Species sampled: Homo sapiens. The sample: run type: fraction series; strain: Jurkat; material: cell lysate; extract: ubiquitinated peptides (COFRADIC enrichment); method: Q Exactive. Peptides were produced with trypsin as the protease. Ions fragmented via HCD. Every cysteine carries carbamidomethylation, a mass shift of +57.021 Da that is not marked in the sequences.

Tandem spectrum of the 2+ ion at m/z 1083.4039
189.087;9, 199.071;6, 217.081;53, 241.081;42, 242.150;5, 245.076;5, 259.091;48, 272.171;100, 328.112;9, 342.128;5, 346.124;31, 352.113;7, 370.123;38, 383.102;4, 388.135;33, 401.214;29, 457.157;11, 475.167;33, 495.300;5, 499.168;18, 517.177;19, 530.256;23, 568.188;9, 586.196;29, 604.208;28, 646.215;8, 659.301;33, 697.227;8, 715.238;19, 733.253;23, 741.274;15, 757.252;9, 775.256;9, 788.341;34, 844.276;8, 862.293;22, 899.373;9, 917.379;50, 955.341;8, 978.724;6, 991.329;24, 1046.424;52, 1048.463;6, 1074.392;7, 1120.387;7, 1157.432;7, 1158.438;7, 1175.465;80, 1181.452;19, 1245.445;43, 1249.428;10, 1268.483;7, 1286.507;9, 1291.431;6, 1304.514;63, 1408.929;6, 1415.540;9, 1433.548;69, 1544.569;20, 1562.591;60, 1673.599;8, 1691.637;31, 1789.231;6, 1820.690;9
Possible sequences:
#1 SEEEEEEEEEEEEEQ[Deamidated]PR 0.99
Modified residues: deamidation on Q15
Monoisotopic mass: 2164.7928 Da
Precursor error: +0.2 ppm
Share of listed intensity explained: 84%
Organism: Homo sapiens
Stretches of unproven order: S1-E2, P16-R17
Annotation: 189.087 is a2, 199.071 is b2-H2O, 217.081 is b2, 241.081 is int(EE-H2O), 259.091 is int(EE), 272.171 is y2, 328.112 is b3-H2O, 346.124 is b3, 370.123 is int(EEE-H2O), 388.135 is int(EEE), 401.214 is y3, 457.157 is b4-H2O, 475.167 is b4, 517.177 is int(EEEE), 530.256 is y4, 586.196 is b5-H2O, 604.208 is b5, 659.301 is y5, 715.238 is b6-H2O, 733.253 is b6, 788.341 is y6, 844.276 is b7-H2O, 862.293 is b7, 899.373 is y7-H2O, 917.379 is y7, 991.329 is b8, 1046.424 is y8, 1074.392 is parent-H2O^2, 1120.387 is b9, 1158.438 is y9-NH3, 1175.465 is y9, 1249.428 is b10, 1286.507 is y10-H2O, 1304.514 is y10, 1415.540 is y11-H2O, 1433.548 is y11, 1544.569 is y12-H2O, 1562.591 is y12, 1691.637 is y13, 1820.690 is y14